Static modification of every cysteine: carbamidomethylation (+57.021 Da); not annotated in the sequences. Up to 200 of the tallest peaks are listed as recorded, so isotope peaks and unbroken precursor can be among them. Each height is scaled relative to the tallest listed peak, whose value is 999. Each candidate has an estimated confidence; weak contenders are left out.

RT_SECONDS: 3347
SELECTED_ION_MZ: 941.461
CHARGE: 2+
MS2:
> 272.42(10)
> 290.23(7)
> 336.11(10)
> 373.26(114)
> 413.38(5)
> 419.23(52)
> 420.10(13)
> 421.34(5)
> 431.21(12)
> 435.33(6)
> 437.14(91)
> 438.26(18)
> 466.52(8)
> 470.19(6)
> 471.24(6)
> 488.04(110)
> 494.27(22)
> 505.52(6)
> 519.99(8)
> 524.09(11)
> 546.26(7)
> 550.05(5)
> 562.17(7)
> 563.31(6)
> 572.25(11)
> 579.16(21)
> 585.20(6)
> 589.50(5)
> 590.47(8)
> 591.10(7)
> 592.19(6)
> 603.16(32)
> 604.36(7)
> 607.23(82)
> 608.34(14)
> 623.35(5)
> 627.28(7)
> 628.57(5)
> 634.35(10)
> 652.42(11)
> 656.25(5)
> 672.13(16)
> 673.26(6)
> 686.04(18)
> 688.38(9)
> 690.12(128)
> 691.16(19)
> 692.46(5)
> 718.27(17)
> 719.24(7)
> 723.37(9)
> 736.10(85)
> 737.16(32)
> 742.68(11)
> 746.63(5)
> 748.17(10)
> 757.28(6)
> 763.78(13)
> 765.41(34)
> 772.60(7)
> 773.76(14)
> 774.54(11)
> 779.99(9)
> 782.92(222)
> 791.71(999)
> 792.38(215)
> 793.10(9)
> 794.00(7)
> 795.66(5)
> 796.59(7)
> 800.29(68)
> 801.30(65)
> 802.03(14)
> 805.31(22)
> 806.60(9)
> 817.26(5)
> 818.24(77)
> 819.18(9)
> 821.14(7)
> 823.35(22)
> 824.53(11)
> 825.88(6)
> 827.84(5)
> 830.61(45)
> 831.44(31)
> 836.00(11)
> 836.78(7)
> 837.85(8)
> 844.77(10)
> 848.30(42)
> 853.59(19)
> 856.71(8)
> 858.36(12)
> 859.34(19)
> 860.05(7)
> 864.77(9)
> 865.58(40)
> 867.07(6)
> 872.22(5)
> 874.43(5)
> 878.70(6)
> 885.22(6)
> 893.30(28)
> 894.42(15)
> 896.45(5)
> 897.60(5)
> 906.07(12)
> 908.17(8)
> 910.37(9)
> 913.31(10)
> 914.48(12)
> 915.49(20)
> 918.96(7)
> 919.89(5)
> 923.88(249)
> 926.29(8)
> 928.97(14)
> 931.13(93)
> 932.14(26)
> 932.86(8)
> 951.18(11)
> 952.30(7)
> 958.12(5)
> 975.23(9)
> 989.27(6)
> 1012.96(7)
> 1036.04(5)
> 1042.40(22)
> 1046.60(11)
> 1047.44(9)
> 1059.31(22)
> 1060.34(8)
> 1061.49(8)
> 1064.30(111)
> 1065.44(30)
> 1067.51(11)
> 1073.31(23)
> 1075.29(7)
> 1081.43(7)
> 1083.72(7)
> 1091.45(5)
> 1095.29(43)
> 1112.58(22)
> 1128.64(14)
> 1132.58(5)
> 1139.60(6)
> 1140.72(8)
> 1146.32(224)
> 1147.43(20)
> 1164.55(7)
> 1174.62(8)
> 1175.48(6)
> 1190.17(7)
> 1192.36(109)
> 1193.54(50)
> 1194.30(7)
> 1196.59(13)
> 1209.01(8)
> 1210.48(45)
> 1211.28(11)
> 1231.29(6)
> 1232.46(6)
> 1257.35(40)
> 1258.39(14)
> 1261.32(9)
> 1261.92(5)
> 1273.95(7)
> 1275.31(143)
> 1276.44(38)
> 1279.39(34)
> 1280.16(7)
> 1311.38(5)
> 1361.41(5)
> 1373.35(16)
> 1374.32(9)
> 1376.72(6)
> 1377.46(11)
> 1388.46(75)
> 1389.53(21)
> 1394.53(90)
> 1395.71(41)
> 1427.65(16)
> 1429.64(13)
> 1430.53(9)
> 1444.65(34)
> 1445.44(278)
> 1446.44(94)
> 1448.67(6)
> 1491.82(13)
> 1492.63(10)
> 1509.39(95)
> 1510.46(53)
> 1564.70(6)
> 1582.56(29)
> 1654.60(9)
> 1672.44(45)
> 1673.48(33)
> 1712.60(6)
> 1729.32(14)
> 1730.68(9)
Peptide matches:
  WLHGLESQIQSDDYGK[Label:13C(6)] - 0.99
Molecular formula: C77[13C]6H122N22O28
Intensity explained: 66%
Bonds covered: 14 of 15
Protein match: Spectrin beta chain, non-erythrocytic 1 (Sptbn1, Q62261)
Protein's organism: Mus musculus
Assignments:
| m/z | ion |
|---|---|
| 791.71 | y14 2+ |
| 1445.44 | y13 |
| 1146.32 | y10 |
| 782.92 | y14-H2O 2+ |
| 1275.31 | y11 |
| 690.12 | y6 |
| 373.26 | y3 |
| 1064.30 | b9 |
| 488.04 | y4 |
| 1192.36 | b10 |
| 1509.39 | b13 |
| 1446.44 | y13 isotope |
| 931.13 | y8 |
| 437.14 | b3 |
| 1394.53 | b12 |
| 736.10 | b6 |
| 607.23 | b5 |
| 818.24 | y7 |
| 1388.46 | y12 |
| 800.29 | y7-H2O |
| 1510.46 | b13 isotope |
| 1193.54 | b10 isotope |
| 1672.44 | b14 |
| 848.30 | y15 2+ |
| 1395.71 | b12 isotope |
| 1257.35 | y11-H2O |
| 1276.44 | y11 isotope |
| 1279.39 | b11 |
| 1673.48 | b14 isotope |
| 737.16 | b6 isotope |
| 603.16 | y5 |
| 1065.44 | b9 isotope |
| 1582.56 | y14 |
| 932.14 | y8 isotope |
| 1059.31 | y9 |
| 823.35 | b7 |
| 805.31 | b7-H2O |
| 1042.40 | y9-NH3 |
| 494.27 | b4 |
| 1389.53 | y12 isotope |
| 579.16 | a5 |
| 1147.43 | y10 isotope |
| 691.16 | y6 isotope |
| 438.26 | b3 isotope |
| 608.34 | b5 isotope |
| 1258.39 | y11-H2O isotope |
| 824.53 | b7 isotope |
| 819.18 | y7 isotope |
| 1060.34 | y9 isotope |
| 604.36 | y5 isotope |

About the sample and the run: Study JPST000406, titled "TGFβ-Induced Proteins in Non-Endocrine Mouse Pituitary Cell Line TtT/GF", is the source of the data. Sample species: Mus musculus. The sample: strain: TtT/GF; material: cultured cells; silac mix: vehicle (light) and SB431542 TGFβ receptor I inhibitor (heavy); fraction: fraction 4. For digestion, trypsin was used. Spectrometer: LTQ Orbitrap. Fragments were measured at unit resolution, so match them within 0.5 m/z.